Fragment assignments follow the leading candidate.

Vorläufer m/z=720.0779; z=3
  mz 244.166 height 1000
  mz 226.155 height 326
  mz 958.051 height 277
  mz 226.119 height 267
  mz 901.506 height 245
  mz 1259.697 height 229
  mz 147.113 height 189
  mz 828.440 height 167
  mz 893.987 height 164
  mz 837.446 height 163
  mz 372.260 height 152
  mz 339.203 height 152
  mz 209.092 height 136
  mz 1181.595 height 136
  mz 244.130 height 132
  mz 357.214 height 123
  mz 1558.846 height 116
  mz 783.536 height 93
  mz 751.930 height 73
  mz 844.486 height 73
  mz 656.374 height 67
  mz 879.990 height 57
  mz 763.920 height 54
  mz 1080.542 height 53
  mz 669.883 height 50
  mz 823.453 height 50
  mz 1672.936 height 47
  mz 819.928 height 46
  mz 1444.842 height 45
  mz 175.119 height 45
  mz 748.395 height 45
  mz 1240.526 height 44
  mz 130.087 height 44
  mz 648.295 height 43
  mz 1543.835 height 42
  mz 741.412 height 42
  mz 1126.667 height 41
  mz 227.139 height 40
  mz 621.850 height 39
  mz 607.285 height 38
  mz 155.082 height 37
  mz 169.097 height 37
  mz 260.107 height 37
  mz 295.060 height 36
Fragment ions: 130.087 (y1-NH3) | 147.113 (y1) | 226.119 (b2-H2O) | 226.155 (y2-H2O) | 227.139 (y2-NH3) | 244.130 (b2) | 244.166 (y2) | 339.203 (b3-H2O) | 357.214 (b3) | 372.260 (y3) | 621.850 (b10++) | 656.374 (b5) | 669.883 (b11-NH3++) | 751.930 (y13++) | 828.440 (b14-H2O++) | 837.446 (b14++) | 844.486 (y14++) | 893.987 (b15++) | 901.506 (y15++) | 1126.667 (y10)
ID: DKLNK[+57.0215]YGRPLLGC[+57.0215]TIKPK
Probability correct: 0.90
Mass error: +1.2 ppm
Backbone bonds with an ion: 10 of 17
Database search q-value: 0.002
Order taken from the database: D1-K2, Y6-R8, P9-L10, L11-T14

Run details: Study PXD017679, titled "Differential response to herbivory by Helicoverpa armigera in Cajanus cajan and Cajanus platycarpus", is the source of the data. Species sampled: Cajanus cajan. Sample conditions: material: leaf. The protein sample was treated with trypsin for digestion. Mass spectrometer: Q Exactive HF.